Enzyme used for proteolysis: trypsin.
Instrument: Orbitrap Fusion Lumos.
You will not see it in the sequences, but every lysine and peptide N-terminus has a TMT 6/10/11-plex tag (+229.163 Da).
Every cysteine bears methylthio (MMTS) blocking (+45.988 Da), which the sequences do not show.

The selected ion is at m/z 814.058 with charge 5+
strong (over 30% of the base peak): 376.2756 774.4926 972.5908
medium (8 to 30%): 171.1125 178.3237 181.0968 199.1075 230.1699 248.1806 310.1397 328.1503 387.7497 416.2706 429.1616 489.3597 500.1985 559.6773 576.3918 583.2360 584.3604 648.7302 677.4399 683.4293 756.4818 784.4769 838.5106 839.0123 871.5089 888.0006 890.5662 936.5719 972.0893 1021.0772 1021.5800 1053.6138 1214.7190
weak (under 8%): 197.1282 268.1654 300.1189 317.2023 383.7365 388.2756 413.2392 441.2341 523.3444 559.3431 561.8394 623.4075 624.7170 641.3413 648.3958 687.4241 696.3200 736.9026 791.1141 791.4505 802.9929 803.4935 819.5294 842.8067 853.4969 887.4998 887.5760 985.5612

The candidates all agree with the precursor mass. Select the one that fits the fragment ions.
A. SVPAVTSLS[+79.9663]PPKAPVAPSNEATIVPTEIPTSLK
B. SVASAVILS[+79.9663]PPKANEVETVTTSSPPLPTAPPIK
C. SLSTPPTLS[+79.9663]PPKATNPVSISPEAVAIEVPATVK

A - SVPAVTSLS[+79.9663]PPKAPVAPSNEATIVPTEIPTSLK. Count the b and y ions that match: 17 for A, 4 for B and 4 for C.

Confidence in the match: 95%
Peak assignments:
mz,ion
376.2756,y1
489.3597,y2
576.3918,y3
677.4399,y4
774.4926,y5
387.7497,y5(2+)
887.5760,y6
1214.7190,y9
317.2023,b1
416.2706,b2
584.3604,b4
683.4293,b5
784.4769,b6
871.5089,b7
887.4998,b13(2+)
985.5612,b15(2+)
1021.0772,b16(2+)
756.4818,y5-H2O
648.3958,y10-H2O(2+)
853.4969,b7-H2O
1053.6138,b9-H3PO4
802.9929,b12-H3PO4(2+)
838.5106,b13-H3PO4(2+)
936.5719,b15-H3PO4(2+)
972.0893,b16-H3PO4(2+)
388.2756,a2
171.1125,internal AV
181.0968,internal PT-H2O
197.1282,internal VP
199.1075,internal PT
268.1654,internal VPA
310.1397,internal PTE-H2O
328.1503,internal PTE
441.2341,internal PTEI
623.4075,internal PPKA
819.5294,internal PPKAPV
230.1699,whole tag
803.4935,b12-H3PO4(2+) iso1
839.0123,b13-H3PO4(2+) iso1
888.0006,b13(2+) iso1
972.5908,b16-H3PO4(2+) iso1
1021.5800,b16(2+) iso1